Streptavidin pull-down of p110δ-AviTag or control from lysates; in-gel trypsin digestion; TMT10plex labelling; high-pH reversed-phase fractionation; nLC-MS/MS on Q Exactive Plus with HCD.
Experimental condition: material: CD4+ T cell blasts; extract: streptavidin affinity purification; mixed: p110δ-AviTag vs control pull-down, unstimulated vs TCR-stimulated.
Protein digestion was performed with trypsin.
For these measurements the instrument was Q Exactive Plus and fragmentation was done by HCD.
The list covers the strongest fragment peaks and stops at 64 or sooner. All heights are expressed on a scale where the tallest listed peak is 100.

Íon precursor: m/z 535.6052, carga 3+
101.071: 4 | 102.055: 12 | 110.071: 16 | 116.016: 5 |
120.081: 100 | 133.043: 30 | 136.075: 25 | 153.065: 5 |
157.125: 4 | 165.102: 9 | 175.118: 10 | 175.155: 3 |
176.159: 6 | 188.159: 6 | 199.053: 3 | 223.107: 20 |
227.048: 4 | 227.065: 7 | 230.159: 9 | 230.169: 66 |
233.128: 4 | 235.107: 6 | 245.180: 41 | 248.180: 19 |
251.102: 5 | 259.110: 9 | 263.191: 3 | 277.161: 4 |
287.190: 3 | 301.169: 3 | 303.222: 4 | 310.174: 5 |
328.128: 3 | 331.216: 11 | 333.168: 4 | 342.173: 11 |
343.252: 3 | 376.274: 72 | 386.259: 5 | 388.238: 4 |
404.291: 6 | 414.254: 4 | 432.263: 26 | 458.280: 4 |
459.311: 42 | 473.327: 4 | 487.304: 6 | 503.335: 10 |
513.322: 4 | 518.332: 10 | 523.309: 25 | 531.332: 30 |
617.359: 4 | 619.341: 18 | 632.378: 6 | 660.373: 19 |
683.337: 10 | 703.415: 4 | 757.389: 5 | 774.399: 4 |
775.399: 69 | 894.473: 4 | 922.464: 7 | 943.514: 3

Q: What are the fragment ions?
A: 376.274: y1+ +K[TMT6plex]; 523.309: y2+ +M[Oxidation]; 683.337: y3+ +C[Carbamidomethyl]; 342.173: y3++; 331.216: b1+ +[TMT6plex]-T; 432.263: b2+ +T; 531.332: b3+ +V; 660.373: b4+ +E; 775.399: b5+ +D; 922.464: b6+ +F; 459.311: y2-CH4SO+; 619.341: y3-CH4SO+; 310.174: y3-CH4SO++; 414.254: b2-H2O+; 513.322: b3-H2O+; 757.389: b5-H2O+; 303.222: a1+; 503.335: a3+; 632.378: a4+; 894.473: a6+; 102.055: imm(E); 120.081: imm(F); 133.043: imm(C(cam)); 230.169: tag ion

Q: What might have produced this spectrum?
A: [TMT6plex]-TTVEDFC[Carbamidomethyl]M[Oxidation]K[TMT6plex], confident, 99%